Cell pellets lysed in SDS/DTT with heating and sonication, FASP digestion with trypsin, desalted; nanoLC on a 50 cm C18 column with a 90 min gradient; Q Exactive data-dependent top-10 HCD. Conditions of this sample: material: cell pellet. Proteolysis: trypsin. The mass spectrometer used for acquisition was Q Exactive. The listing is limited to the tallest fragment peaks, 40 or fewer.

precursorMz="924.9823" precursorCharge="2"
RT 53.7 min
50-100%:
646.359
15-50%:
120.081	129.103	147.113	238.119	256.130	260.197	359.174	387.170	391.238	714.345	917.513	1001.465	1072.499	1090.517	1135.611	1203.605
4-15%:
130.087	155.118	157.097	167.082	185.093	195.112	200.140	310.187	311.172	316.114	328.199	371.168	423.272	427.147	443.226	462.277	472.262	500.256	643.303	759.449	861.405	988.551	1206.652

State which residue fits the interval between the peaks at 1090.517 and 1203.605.
The match is leucine or isoleucine (L/I): gap 113.088, residue mass 113.084.

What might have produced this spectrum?
KAQDEAAFASALPSAMLK
Assignment confidence: 0.99
Alternatives: none close

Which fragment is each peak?
120.081 (imm. F) | 129.103 (y_1-H2O) | 130.087 (y_1-NH3) | 147.113 (y_1) | 157.097 (int PS-CO) | 167.082 (int PS-H2O) | 185.093 (int PS) | 200.140 (b_2) | 238.119 (int PSA-H2O) | 256.130 (int PSA) | 260.197 (y_2) | 310.187 (b_3-H2O) | 311.172 (b_3-NH3) | 316.114 (int DEA) | 328.199 (b_3) | 387.170 (int PSAM) | 391.238 (y_3) | 443.226 (b_4) | 462.277 (y_4) | 500.256 (int PSAML) | 643.303 (b_6) | 646.359 (y_6) | 714.345 (b_7) | 759.449 (y_7) | 861.405 (b_8) | 917.513 (y_9) | 988.551 (y_10) | 1001.465 (b_10-H2O) | 1072.499 (b_11-H2O) | 1090.517 (b_11) | 1135.611 (y_11) | 1203.605 (b_12) | 1206.652 (y_12)